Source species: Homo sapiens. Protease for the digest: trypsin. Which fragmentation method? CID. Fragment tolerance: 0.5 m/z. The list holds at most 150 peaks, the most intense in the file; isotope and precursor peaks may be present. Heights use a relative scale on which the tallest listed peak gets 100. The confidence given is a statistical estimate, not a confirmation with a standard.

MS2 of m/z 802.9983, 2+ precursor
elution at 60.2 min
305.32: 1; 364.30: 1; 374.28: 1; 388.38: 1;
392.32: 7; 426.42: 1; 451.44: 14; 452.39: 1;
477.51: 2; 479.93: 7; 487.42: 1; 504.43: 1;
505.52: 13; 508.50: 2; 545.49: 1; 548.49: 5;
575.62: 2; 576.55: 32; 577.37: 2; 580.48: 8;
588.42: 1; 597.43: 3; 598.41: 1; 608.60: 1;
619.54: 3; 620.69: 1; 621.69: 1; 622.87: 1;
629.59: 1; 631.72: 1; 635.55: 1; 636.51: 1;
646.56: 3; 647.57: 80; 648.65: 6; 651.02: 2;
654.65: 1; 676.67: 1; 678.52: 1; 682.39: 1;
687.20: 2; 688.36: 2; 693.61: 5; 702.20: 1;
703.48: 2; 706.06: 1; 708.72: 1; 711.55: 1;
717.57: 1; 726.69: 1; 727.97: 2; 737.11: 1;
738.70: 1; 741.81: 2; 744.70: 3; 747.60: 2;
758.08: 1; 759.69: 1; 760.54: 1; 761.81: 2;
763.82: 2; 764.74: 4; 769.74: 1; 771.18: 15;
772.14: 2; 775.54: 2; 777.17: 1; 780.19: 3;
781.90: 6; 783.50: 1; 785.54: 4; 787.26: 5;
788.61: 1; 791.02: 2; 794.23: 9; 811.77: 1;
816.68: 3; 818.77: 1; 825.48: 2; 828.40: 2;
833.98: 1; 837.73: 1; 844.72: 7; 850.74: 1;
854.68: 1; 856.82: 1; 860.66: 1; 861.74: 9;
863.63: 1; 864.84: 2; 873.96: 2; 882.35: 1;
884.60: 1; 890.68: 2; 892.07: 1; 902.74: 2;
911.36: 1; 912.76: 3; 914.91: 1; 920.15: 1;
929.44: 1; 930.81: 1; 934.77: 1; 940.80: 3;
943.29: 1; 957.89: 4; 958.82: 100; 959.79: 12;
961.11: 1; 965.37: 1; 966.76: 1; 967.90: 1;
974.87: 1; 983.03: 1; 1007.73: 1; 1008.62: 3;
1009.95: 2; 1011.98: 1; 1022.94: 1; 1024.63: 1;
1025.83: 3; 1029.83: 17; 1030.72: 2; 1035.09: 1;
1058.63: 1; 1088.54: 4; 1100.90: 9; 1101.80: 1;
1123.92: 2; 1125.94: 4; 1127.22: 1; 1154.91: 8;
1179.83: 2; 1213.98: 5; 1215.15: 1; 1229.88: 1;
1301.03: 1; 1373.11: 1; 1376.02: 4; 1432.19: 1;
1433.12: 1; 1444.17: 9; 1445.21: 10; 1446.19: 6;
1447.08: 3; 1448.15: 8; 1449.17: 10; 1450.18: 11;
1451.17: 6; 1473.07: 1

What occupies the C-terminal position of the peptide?
K (lysine).

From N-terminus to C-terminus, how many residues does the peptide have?
10 residues.

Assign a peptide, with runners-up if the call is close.
[TMTpro]-SLAAPPALEK[TMTpro] - near certain

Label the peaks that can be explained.
| m/z | ion |
|---|---|
| 958.82 | y6 |
| 647.57 | b4 |
| 576.55 | b3 |
| 1029.83 | y7 |
| 451.44 | y1 |
| 505.52 | b2 |
| 959.79 | y6 iso1 |
| 1100.90 | y8 |
| 794.23 | precursor-H2O²⁺ |
| 861.74 | y5 |
| 580.48 | y2 |
| 1154.91 | b9 |
| 479.93 | y6²⁺ |
| 392.32 | b1 |
| 844.72 | y5-NH3 |
| 648.65 | b4 iso1 |
| 548.49 | a3 |
| 693.61 | y3 |
| 1213.98 | y9 |
| 764.74 | y4 |
| 619.54 | a4 |
| 1025.83 | b8 |
| 912.76 | b7 |
| 940.80 | y6-H2O |
| 744.70 | b5 |
| 1030.72 | y7 iso1 |
| 747.60 | y4-NH3 |
| 577.37 | b3 iso1 |
| 452.39 | y1 iso1 |
| 1101.80 | y8 iso1 |
| 1215.15 | y9 iso1 |

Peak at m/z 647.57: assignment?
Identity of m/z 647.57: b4 - the first 4 residues (SLAA), charge 1+.

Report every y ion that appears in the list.
y1, y2, y3, y4, y5, y6, y7, y8 and y9.